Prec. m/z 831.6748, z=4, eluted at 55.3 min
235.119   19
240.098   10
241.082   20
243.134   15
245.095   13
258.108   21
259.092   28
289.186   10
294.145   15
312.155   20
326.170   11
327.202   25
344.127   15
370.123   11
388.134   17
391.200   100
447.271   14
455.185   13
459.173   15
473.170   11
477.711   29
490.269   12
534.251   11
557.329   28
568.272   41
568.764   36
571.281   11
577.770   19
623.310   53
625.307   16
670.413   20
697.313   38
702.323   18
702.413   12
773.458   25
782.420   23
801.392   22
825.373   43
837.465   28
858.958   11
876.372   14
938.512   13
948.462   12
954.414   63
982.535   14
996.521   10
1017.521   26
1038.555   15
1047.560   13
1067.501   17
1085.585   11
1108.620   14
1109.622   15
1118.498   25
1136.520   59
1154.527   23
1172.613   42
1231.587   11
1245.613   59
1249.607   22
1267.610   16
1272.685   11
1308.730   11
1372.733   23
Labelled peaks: 294.145 (y2 +M[Oxidation]K) | 391.200 (y3 +P) | 490.269 (y4 +V) | 837.465 (y7 +PHL) | 938.512 (y8 +T) | 1085.585 (y9 +F) | 1172.613 (y10 +S) | 1372.733 (y12 +TV) | 455.185 (b4) | 568.272 (b5 +I) | 697.313 (b6 +E) | 825.373 (b7 +Q) | 954.414 (b8 +E) | 477.711 (b8++) | 1067.501 (b9 +L) | 534.251 (b9++) | 1154.527 (b10 +S) | 577.770 (b10++) | 1267.610 (b11 +L) | 327.202 (y3-CH4SO) | 1108.620 (y10-CH4SO) | 1308.730 (y12-CH4SO) | 1136.520 (b10-H2O) | 568.764 (b10-H2O++) | 1249.607 (b11-H2O) | 625.307 (b11-H2O++) | 235.119 (int. PH) | 240.098 (int. EQ-H2O) | 241.082 (int. EE-H2O) | 243.134 (int. EI) | 245.095 (int. PM[Oxidation]) | 258.108 (int. EQ) | 259.092 (int. EE) | 370.123 (int. EEE-H2O) | 388.134 (int. EEE) | 447.271 (int. PHLV) | 459.173 (int. AEEE) | 1109.622 (y10-CH4SO M+1)
Best candidate: HTSEIEQELSLLAEEEITVSFTPHLVPM[Oxidation]K
Confidence in the match: 99%
Next best: -
Calculated mass: 3322.6643 Da
Mass error: +1.7 ppm
Bond coverage: 16 of 28
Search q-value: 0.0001
Precursor neutral mass: 3322.670 Da

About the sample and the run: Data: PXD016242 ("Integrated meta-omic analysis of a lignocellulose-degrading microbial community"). Recorded for this sample: organism: SEM1b microbial consortium (Ruminiclostridium thermocellum, Coprothermobacter proteolyticus, Methanothermobacter thermautotrophicus and others); material: cells from culture; medium: spruce cellulose medium; time: 13 h. Digestion protease: trypsin. Instrument: Q Exactive (fragmentation by HCD).